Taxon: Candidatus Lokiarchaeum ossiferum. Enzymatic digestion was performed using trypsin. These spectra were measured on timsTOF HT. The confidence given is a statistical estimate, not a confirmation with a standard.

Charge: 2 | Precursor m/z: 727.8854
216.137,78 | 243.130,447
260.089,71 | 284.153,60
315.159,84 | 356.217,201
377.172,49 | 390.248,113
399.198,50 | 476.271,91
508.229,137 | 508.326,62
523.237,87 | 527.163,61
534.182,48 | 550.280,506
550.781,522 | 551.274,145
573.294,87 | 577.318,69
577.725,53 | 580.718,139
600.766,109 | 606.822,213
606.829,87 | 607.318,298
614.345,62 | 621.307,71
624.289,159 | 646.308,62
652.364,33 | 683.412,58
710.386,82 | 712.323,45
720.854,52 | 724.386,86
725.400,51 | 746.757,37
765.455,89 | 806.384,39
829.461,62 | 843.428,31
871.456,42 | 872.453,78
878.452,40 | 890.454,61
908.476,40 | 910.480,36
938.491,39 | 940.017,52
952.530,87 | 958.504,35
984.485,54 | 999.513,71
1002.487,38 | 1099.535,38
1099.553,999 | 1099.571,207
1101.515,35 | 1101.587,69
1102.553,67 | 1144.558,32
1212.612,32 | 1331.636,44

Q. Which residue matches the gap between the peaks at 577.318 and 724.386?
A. The spacing of 147.068 matches phenylalanine (F), whose residue mass is 147.068.

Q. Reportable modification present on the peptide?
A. Negative.

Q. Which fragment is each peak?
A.
mz,ion
243.130,b2
356.217,b3
476.271,y4
523.237,int. PMFF
550.280,y9^2+
550.781,y9^2+ isotope
577.318,y5
606.822,y10^2+
607.318,y10^2+ isotope
624.289,int. PMFFT
724.386,y6
871.456,y7
878.452,b7
984.485,y8-18
1002.487,y8
1099.553,y9
1212.612,y10

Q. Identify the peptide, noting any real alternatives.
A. IEIPMFFTSIEK
Estimated probability: 0.99
Alternative assignments: none in contention

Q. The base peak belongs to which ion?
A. The signal at m/z 1099.553 corresponds to y9, namely the last 9 residues (PMFFTSIEK), charge 1+.

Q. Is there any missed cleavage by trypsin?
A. Zero missed sites.

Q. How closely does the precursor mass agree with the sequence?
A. That is an error of +2.4 ppm, since the calculated m/z is 727.8836.